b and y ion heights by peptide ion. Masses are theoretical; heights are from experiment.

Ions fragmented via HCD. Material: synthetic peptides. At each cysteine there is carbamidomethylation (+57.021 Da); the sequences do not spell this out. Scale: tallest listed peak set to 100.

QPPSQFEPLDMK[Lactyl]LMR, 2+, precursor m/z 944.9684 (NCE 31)
175.119 18 y1
226.119 3 b2
323.171 3 b3
410.203 8 b4
419.243 9 y3
538.286 5 y8^2+
602.807 1 y9^2+
619.360 7 y4
685.330 1 b6
740.370 1 y11^2+
750.400 33 y5
814.373 1 b7
832.413 6 y13^2+
865.427 11 y6
880.939 13 y14^2+
978.511 4 y7
1024.510 1 b9
1075.564 100 y8
1204.606 32 y9
1270.577 1 b11
1351.675 37 y10
1479.733 3 y11
1566.766 5 y12
1663.818 37 y13

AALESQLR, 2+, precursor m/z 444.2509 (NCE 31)
143.081 97 b2
175.119 33 y1
252.150 2 y4^2+
288.203 14 y2
385.208 7 b4
416.262 21 y3
472.240 2 b5
503.294 100 y4
600.299 1 b6
632.336 1 y5
713.383 2 b7
745.420 96 y6
816.457 1 y7

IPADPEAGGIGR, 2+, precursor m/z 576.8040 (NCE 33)
175.119 7 y1
211.144 8 b2
232.140 2 y2
282.181 3 b3
378.704 12 y8^2+
397.208 12 b4
402.246 1 y4
436.217 7 y9^2+
459.267 8 y5
520.262 41 y11^2+
530.305 14 y6
659.347 5 y7
756.400 100 y8
871.427 24 y9
942.464 25 y10
1039.517 12 y11

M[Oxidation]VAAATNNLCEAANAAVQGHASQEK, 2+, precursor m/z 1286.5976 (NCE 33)
247.111 38 b2
318.148 100 b3
389.185 38 b4
491.246 54 y4
562.283 31 y5
699.342 30 y6
756.363 57 y7
884.422 47 y8
983.490 25 y9
1054.528 36 y10
1239.608 27 y12
1381.682 24 y14

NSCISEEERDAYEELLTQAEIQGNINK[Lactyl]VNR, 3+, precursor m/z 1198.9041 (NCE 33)
175.119 37 y1
289.162 33 y2
388.230 21 y3
702.389 31 y5
986.538 100 y8
1114.596 91 y9
1227.680 38 y10
1356.723 46 y11
1427.760 33 y12

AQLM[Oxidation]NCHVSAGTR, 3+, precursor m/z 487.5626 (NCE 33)
175.119 42 y1
200.103 65 b2
491.257 100 y5
590.326 91 y6
727.385 45 y7

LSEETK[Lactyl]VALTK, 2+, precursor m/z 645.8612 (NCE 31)
147.113 47 y1
201.123 69 b2
248.160 74 y2
330.166 17 b3
361.245 36 y3
366.237 2 y6^2+
416.761 18 y7^2+
430.224 1 b7^2+
432.282 82 y4
481.282 3 y8^2+
531.350 55 y5
560.256 7 b5
572.808 5 b10^2+
589.319 4 y10^2+
731.466 59 y6
760.372 8 b6
832.514 100 y7
859.441 2 b7
930.478 6 b8
961.556 60 y8
1043.562 1 b9
1090.599 46 y9
1144.610 1 b10
1177.631 63 y10

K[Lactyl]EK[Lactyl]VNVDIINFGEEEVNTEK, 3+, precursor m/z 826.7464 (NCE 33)
147.113 18 y1
276.155 7 y2
330.166 19 b2
372.200 4 b5^2+
377.203 18 y3
421.735 22 b6^2+
479.248 15 b7^2+
491.246 46 y4
530.282 57 b3
535.790 11 b8^2+
590.314 26 y5
629.350 40 b4
719.357 23 y6
743.393 35 b5
842.462 25 b6
848.400 32 y7
957.489 100 b7
977.442 16 y8
1034.464 92 y9
1070.573 39 b8
1181.532 36 y10
1295.575 49 y11
1408.659 9 y12

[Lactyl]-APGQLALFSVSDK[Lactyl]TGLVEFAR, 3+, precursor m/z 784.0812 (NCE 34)
144.066 2 b1
175.119 18 y1
241.118 6 b2
246.156 12 y2
298.140 4 b3
311.171 2 y5^2+
393.224 29 y3
396.224 30 y7^2+
426.198 16 b4
522.267 48 y4
539.282 26 b5
604.320 3 y10^2+
610.320 22 b6
621.336 47 y5
697.370 1 y12^2+
723.404 8 b7
734.420 19 y6
780.401 2 b14^2+
791.441 100 y7
870.472 2 b8
892.489 83 y8
1092.605 23 y9
1207.632 22 y10
1258.631 2 b12
1294.664 47 y11
1393.732 7 y12
1480.764 11 y13
1627.833 3 y14

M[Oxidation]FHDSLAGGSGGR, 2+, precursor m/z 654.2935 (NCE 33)
175.119 20 y1
289.162 6 y3
432.170 18 b3
433.215 6 y5
490.237 31 y6
507.242 84 y11^2+
547.197 10 b4
561.274 48 y7
580.776 7 y12^2+
674.358 18 y8
747.313 6 b6
761.390 70 y9
876.417 100 y10
1013.476 43 y11

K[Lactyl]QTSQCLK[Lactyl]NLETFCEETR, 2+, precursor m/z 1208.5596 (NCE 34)
175.119 45 y1
276.167 50 y2
329.182 100 b2
430.230 51 b3